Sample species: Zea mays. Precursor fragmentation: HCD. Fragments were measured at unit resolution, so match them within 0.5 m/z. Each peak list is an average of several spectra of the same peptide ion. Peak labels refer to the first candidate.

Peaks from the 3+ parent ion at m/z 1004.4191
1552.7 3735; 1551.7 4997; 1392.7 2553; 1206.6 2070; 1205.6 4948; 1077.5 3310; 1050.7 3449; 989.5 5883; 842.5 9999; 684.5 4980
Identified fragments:
- y6, 684.5
- y8, 842.5
- y9, 989.5
- y19 2+, 1050.7
- y11, 1205.6
- y11 isotope, 1206.6
- y14, 1551.7
- y14 isotope, 1552.7
What it could be: {"FFGNLM(ox)DAGMC(cam)SIC(cam)GEESFGTGSDHIR": "low", "FFGNLMDAGM(ox)C(cam)SIC(cam)GEESFGTGSDHIR": "very low"}
Same sequence; the site is what is uncertain.